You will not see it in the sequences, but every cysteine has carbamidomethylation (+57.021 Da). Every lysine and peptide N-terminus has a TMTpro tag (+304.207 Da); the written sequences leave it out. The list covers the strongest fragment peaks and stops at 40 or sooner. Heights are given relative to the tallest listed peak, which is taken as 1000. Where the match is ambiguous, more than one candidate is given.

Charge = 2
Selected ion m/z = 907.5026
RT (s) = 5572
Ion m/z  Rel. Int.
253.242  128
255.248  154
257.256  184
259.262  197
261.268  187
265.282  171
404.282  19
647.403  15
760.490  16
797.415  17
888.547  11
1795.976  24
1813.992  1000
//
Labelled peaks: 797.42 [y4], 404.28 [b1 +V], 647.40 [b4 +GSV], 760.49 [b5 +L], 888.55 [b6 +Q], 1813.99 [precursor]
Hits:
1. VGSVLQEGCEK - 0.90
Mods: only the fixed ones
Error: +0.3 ppm
Matched intensity: 51%
Cleavages seen: 5 of 10
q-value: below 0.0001
Neutral mass: 1812.991 Da

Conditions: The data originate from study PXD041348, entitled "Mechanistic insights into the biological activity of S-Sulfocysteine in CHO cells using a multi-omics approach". The sample material stems from Cricetulus griseus. The sample: run type: fraction series; strain: CHO-K1 GS; material: cells; extract: tryptic peptides, high pH reversed-phase fraction; fraction: fraction 3. Digestion of the proteins employed trypsin. MS instrument: timsTOF Pro.